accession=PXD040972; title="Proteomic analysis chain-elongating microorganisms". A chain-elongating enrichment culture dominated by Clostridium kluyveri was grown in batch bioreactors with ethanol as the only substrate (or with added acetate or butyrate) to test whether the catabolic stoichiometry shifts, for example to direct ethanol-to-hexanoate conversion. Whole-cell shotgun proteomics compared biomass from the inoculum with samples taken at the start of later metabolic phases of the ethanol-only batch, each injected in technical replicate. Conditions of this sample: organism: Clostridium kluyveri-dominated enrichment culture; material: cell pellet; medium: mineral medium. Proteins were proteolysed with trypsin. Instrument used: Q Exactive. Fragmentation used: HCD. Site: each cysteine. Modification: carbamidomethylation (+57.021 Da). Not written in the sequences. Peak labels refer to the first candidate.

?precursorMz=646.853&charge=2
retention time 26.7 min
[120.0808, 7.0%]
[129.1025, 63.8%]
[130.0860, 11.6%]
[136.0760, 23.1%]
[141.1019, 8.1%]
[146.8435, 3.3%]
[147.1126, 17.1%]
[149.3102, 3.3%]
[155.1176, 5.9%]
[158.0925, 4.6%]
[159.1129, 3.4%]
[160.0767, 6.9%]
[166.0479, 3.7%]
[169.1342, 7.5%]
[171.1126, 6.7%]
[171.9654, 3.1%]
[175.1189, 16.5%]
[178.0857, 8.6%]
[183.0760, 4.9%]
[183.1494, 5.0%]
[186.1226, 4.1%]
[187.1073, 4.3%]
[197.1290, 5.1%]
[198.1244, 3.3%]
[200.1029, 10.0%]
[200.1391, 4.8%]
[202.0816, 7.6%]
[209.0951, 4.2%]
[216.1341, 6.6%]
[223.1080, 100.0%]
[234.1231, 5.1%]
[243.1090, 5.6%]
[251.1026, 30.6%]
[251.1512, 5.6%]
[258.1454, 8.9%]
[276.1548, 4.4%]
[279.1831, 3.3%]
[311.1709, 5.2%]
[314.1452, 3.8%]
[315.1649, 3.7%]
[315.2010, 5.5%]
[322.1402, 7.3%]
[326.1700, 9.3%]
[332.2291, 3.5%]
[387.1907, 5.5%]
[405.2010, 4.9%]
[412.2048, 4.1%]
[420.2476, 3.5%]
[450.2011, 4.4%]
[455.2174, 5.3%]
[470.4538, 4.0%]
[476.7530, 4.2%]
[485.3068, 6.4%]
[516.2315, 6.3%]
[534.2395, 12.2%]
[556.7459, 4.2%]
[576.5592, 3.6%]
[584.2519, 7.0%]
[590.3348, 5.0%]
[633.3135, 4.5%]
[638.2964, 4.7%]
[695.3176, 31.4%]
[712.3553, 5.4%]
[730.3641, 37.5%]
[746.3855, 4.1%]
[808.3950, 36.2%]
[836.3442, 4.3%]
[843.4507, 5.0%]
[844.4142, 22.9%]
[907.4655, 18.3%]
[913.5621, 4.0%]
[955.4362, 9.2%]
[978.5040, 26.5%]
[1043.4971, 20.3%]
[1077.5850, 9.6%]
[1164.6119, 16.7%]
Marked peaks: 175.1189: y1+ +R, 638.2964: y6+, 695.3176: y7+ +G, 808.3950: y8+ +L, 907.4655: y9+ +V, 978.5040: y10+ +A, 1077.5850: y11+ +V, 1164.6119: y12+ +S, 216.1341: b2+ +KS, 315.2010: b3+ +V, 485.3068: b5+ +AV, 158.0925: y1-NH3+, 534.2395: y5-NH3+, 198.1244: b2-H2O+, 202.0816: int. GSG, 258.1454: int. SVA, 315.1649: int. LGSG
Peptide call: KSVAVLGSGTMSR
Estimated confidence: 99%
Modified residues: none
Theoretical neutral mass: 1291.6918 Da
Share of listed intensity explained: 27%
Backbone bonds with an ion: 8 of 12
Precursor neutral mass: 1291.691 Da